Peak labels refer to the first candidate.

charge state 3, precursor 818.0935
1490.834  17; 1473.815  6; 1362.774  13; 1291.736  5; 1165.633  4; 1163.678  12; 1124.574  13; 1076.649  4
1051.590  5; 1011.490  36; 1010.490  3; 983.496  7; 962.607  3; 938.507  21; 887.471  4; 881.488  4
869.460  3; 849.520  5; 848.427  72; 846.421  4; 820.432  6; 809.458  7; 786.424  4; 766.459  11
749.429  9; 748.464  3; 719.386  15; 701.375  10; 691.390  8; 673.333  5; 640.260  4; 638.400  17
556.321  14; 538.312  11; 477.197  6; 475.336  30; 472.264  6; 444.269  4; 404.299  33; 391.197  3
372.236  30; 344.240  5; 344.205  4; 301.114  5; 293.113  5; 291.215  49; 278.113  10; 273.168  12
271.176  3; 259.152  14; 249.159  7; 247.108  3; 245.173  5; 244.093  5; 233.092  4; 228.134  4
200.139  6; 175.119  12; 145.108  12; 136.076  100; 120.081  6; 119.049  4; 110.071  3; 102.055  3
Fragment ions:
291.215 y1
404.299 y2
475.336 y3
638.400 y4
766.459 y5
881.488 y6
938.507 y7
1051.590 y8
1165.633 y9
259.152 b1
372.236 b2
556.321 b4
719.386 b5
848.427 b6
1011.490 b7
1124.574 b8
749.429 y5-NH3
983.496 y15-H2O^2
538.312 b4-H2O
701.375 b5-H2O
344.240 a2
691.390 a5
820.432 a6
200.139 int(NL-CO)
228.134 int(NL)
244.093 int(DQ)
278.113 int(YN)
293.113 int(YE)
301.114 int(GDQ)
391.197 int(LYN)
477.197 int(PSYE)
640.260 int(PSYEY)
102.055 immonium E
136.076 immonium Y
145.108 whole tag
Sequences that fit:
  [+144.1021]-NLPSYEYLYNLGDQYALK[+144.1021] - 99%
Mods: an iTRAQ 4-plex tag on the N-terminus and an iTRAQ 4-plex tag on K18
Calculated mass: 2451.2566 Da
Share of listed intensity explained: 77%
Source protein: Dolichyl-diphosphooligosaccharide--protein glycosyltransferase subunit 1 (Rpn1, Q91YQ5)
Location: 336-353
Organism: Mus musculus
Neutral mass: 2451.259 Da

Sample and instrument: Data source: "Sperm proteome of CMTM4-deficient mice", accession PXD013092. Taxon: Mus musculus. Recorded for this sample: material: sperm; itraq mix: Cmtm4 knockout and wild type. The digest was prepared with trypsin. Source instrument: Q Exactive.